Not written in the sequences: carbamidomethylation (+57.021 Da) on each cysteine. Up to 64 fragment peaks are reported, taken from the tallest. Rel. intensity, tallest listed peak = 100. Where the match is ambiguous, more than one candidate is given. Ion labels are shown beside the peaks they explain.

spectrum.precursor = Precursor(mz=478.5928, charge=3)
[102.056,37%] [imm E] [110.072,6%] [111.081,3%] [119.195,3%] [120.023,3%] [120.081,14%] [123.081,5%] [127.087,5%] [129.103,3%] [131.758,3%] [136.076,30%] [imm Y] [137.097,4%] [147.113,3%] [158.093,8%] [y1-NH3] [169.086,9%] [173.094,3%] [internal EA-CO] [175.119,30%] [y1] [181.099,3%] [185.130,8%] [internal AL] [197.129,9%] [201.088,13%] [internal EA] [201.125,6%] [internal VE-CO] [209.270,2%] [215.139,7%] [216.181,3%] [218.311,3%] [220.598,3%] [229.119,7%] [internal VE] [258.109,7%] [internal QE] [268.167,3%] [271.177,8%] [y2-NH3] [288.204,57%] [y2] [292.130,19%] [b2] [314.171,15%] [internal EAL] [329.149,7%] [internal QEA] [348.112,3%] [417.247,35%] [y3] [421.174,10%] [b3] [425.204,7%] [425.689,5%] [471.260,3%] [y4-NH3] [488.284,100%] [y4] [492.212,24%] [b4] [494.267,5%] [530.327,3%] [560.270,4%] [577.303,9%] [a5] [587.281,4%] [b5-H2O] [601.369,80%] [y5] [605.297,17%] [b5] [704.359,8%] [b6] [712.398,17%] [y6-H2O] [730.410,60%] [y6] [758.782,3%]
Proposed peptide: YQEALVELAELR 0.99
PTMs: none; Formula: C64H104N16O21; Explained intensity: 83%; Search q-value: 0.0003; Observed mass: 1432.757 Da; Order not fixed by the main ion series: Y1-Q2

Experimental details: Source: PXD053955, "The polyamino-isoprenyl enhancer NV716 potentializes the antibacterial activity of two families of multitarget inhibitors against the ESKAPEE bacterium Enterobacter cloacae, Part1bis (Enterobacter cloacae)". The analysed material came from Enterobacter cloacae. Cells treated overnight with probe plus NV716 were bead-lysed, clicked to desthiobiotin-PEG3-azide and enriched on streptavidin. Proteins ran briefly into a NuPAGE gel and were trypsin digested. LC-MS/MS ran on a Q Exactive Plus with HCD, label-free quantification. Enzymatic digestion was performed using trypsin. MS/MS acquired on Q Exactive Plus. Fragment m/z values are singly charged equivalents where a charge could be assigned, and as recorded otherwise.